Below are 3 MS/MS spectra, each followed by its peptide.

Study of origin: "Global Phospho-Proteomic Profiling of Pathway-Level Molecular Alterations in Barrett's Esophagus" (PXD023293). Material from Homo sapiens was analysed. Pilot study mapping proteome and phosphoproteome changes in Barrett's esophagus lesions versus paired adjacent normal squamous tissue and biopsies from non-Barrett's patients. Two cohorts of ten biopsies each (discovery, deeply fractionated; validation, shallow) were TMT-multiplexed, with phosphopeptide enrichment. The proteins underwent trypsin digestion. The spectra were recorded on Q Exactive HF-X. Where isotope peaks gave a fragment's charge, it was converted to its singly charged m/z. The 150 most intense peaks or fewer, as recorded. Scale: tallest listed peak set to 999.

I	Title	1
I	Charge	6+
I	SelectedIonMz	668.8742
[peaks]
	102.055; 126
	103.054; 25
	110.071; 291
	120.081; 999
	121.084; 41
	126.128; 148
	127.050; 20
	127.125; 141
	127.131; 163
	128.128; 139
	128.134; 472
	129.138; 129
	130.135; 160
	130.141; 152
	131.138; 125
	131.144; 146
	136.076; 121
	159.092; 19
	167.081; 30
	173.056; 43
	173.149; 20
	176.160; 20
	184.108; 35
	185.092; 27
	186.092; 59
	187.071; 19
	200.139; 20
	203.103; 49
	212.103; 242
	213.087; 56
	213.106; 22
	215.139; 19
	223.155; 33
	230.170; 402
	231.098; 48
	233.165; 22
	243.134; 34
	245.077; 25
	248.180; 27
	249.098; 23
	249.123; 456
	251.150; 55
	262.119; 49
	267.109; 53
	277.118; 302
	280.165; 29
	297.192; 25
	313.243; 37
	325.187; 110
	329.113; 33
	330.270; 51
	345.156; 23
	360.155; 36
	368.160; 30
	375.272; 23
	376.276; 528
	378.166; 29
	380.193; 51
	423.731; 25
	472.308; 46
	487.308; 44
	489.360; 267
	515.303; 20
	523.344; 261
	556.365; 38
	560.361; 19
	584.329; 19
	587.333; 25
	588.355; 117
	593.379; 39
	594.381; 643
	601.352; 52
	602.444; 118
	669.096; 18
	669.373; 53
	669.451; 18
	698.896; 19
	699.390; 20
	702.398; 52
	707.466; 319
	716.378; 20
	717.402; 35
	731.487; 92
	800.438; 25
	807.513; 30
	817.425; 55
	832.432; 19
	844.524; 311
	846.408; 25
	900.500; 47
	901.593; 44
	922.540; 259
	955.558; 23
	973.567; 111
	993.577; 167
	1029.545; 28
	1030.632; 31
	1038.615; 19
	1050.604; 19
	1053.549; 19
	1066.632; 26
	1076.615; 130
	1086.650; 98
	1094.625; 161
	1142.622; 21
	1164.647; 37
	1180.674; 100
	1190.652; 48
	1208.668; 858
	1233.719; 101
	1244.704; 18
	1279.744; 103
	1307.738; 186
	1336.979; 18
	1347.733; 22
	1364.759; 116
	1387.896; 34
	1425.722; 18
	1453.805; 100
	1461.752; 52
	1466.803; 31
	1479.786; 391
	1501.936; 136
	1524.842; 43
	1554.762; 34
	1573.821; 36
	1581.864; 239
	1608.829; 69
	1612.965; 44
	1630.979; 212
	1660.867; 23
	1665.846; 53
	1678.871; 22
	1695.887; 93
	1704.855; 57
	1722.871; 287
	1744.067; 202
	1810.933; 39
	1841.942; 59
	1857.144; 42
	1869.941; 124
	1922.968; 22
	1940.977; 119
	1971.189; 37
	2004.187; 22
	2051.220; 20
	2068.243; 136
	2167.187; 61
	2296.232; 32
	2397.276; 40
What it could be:
1. (+229.16)-YGK(+229.16)DATNVGDEGGFAPNILENK(+229.16)EGLELLK(+229.16) (confident)
Modified residues: a TMT 6/10/11-plex tag on the N-terminus, a TMT 6/10/11-plex tag on K3, a TMT 6/10/11-plex tag on K22 and a TMT 6/10/11-plex tag on K29 | From protein: Alpha-enolase (ENO1, P06733) | Residues the ladder does not order: Y1-K3, G24-L25
Peak labels: 102.055: immonium E; 120.081: immonium F; 121.084: immonium F 13C; 126.128: reporter; 127.125: reporter; 127.131: reporter; 128.128: reporter; 128.134: reporter; 129.138: reporter; 130.135: reporter; 130.141: reporter; 131.138: reporter; 131.144: reporter; 136.076: immonium Y; 173.056: int(GD); 184.108: int(PN-CO); 187.071: int(DA); 212.103: int(PN); 213.106: int(PN) 13C; 215.139: int(LE-CO); 230.170: tag ion; 243.134: int(LE); 245.077: int(DE); 262.119: int(GGF); 325.187: int(PNI); 376.276: y1; 472.308: int(NK(+229.16)); 487.308: int(K(+229.16)E); 489.360: y2; 601.352: int(ENK(+229.16)); 602.444: y3; 731.487: y4; 807.513: b3; 901.593: y6; 922.540: b4; 993.577: b5; 1030.632: y7; 1066.632: a6; 1076.615: b6-H2O; 1094.625: b6; 1180.674: a7; 1190.652: b7-H2O; 1208.668: b7; 1279.744: a8; 1307.738: b8; 1347.733: b9-NH3; 1364.759: b9; 1387.896: y8; 1479.786: b10; 1501.936: y9; 1573.821: b24-H2O++; 1608.829: b11; 1612.965: y10-H2O; 1630.979: y10; 1665.846: b12; 1704.855: b13-H2O; 1722.871: b13; 1744.067: y11; 1841.942: a14; 1857.144: y12; 1869.941: b14; 1922.968: b15-H2O; 1940.977: b15; 1971.189: y13; 2051.220: y14-NH3; 2068.243: y14

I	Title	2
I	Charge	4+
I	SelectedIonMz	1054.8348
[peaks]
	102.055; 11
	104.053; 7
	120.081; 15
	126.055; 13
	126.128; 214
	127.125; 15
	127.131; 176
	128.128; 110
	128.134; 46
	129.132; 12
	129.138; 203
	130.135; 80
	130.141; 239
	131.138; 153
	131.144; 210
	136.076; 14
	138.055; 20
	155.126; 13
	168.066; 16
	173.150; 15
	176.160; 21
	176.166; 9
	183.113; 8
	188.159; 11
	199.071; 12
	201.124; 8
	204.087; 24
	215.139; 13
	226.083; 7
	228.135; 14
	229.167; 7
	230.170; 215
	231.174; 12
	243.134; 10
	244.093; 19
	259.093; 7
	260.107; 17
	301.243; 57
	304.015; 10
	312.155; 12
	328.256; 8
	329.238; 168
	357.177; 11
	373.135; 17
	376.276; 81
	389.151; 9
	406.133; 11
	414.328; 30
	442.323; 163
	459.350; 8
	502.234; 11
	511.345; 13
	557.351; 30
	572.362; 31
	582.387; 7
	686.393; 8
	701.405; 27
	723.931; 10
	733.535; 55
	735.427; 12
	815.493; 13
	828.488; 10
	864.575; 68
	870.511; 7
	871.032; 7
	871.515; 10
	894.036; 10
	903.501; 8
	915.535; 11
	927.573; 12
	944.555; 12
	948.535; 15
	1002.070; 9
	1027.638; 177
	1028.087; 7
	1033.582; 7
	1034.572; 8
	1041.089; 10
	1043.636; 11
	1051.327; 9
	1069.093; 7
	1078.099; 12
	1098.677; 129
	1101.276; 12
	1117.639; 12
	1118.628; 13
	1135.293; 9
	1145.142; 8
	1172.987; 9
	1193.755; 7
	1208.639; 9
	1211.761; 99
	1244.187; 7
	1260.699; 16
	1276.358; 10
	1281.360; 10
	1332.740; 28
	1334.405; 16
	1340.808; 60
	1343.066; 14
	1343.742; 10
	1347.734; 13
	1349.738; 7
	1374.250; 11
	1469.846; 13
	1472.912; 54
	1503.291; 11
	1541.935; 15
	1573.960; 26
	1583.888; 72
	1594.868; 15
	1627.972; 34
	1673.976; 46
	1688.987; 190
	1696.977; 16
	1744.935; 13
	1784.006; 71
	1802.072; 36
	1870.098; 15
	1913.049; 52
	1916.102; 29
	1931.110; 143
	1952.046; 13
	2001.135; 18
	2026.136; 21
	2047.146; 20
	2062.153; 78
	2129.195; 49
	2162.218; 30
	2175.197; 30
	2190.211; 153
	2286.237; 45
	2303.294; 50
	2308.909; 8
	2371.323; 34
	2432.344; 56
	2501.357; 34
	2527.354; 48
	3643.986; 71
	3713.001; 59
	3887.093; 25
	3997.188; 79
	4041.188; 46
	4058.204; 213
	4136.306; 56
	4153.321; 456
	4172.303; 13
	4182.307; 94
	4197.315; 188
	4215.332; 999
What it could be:
1. (+229.16)-VLDELTLSK(+229.16)TDLEM(+15.99)QIESLNEELAYMK(+229.16)K(+229.16) (confident)
Modified residues: a TMT 6/10/11-plex tag on the N-terminus, a TMT 6/10/11-plex tag on K9, oxidation on M14, a TMT 6/10/11-plex tag on K27 and a TMT 6/10/11-plex tag on K28 | From protein: Keratin, type I cytoskeletal 13 (KRT13, P13646) | Residues the ladder does not order: L5-D11, M14-Q15
Peak labels: 102.055: immonium E; 104.053: immonium M; 126.128: reporter; 127.125: reporter; 127.131: reporter; 128.128: reporter; 128.134: reporter; 129.132: reporter; 129.138: reporter; 130.135: reporter; 130.141: reporter; 131.138: reporter; 131.144: reporter; 136.076: immonium Y; 230.170: tag ion; 231.174: tag ion 13C; 301.243: a1; 329.238: b1; 357.177: int(LNE); 373.135: int(NEE); 376.276: y1; 414.328: a2; 442.323: b2; 557.351: b3; 686.393: b4; 733.535: y2; 735.427: y8++; 828.488: b11-H2O++; 864.575: y3; 894.036: b12++; 1027.638: y4; 1069.093: y14-NH3++; 1098.677: y5; 1211.761: y6; 1340.808: y7; 1374.250: b20++; 1469.846: y8; 1503.291: b22++; 1541.935: b10-NH3; 1583.888: y9; 1673.976: b11; 1696.977: y10; 1784.006: y11; 1913.049: y12; 1916.102: b13; 2026.136: y13

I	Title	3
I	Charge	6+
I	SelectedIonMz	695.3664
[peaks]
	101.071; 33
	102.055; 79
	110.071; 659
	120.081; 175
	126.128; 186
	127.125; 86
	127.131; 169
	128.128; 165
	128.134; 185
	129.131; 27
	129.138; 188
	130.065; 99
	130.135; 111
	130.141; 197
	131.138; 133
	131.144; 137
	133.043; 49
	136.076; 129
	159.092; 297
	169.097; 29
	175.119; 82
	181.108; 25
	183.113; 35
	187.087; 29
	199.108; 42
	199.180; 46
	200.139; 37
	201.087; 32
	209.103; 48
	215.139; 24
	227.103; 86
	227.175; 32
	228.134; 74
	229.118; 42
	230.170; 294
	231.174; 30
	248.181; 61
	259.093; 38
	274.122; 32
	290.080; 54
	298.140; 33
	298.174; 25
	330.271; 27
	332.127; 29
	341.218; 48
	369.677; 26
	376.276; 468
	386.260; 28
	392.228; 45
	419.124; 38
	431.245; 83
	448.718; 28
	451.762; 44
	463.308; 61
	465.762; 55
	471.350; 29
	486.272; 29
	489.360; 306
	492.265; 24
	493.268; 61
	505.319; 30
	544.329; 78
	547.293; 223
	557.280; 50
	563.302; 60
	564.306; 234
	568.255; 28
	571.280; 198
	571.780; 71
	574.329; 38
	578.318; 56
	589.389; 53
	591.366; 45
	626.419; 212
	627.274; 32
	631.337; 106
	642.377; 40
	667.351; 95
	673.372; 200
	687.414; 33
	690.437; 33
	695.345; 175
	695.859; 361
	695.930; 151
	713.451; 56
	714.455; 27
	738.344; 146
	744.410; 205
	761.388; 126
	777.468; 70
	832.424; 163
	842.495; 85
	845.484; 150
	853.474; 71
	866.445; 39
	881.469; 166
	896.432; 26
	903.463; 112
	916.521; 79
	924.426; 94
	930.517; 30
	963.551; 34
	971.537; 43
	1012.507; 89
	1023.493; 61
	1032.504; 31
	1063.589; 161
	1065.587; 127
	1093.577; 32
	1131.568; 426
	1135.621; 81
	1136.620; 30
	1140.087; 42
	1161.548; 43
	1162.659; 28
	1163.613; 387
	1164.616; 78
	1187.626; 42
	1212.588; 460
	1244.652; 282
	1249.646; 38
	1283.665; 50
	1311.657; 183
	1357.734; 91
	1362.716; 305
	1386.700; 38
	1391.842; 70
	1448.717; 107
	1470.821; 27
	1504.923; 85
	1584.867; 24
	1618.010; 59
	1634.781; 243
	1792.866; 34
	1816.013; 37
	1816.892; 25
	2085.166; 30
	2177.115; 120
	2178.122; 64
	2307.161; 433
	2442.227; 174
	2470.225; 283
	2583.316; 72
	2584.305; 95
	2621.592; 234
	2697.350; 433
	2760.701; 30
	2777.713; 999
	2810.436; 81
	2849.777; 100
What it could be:
1. (+229.16)-NSIEAHMEAVHADWK(+229.16)EYLNLLIC(+57.02)EESHLK(+229.16) (confident)
Modified residues: a TMT 6/10/11-plex tag on the N-terminus, a TMT 6/10/11-plex tag on K15, carbamidomethylation on C23 and a TMT 6/10/11-plex tag on K29 | From protein: Periplakin (PPL, O60437) | Residues the ladder does not order: N1-S2, A12-D13, W14-E16
Peak labels: 102.055: immonium E; 110.071: immonium H; 126.128: reporter; 127.125: reporter; 127.131: reporter; 128.128: reporter; 128.134: reporter; 129.131: reporter; 129.138: reporter; 130.135: reporter; 130.141: reporter; 131.138: reporter; 131.144: reporter; 133.043: immonium C(cam); 136.076: immonium Y; 159.092: immonium W; 181.108: int(AH-CO); 199.180: int(LL-CO); 200.139: int(LN-CO); 201.087: int(EA); 209.103: int(AH); 227.175: int(LL); 228.134: int(LN); 230.170: tag ion; 231.174: tag ion 13C; 259.093: int(EE); 274.122: int(IC(+57.02)); 290.080: int(C(+57.02)E); 332.127: int(MEA); 341.218: int(LNL); 376.276: y1; 419.124: int(C(+57.02)EE); 431.245: b2; 471.350: y2-H2O; 486.272: y6++; 489.360: y2; 544.329: b3; 557.280: y7-H2O++; 571.280: b8++; 571.780: b8++ 13C; 626.419: y3; 673.372: b4; 713.451: y4; 714.455: y4 13C; 744.410: b5; 842.495: y5; 853.474: a6; 881.469: b6; 971.537: y6; 1012.507: b7; 1131.568: y7; 1212.588: b9; 1244.652: y8; 1283.665: a10; 1311.657: b10; 1357.734: y9; 1448.717: b11; 1470.821: y10; 1584.867: y11; 1634.781: b13; 2307.161: b16; 2442.227: a17; 2470.225: b17; 2583.316: b18; 2584.305: b18 13C; 2697.350: b19; 2810.436: b20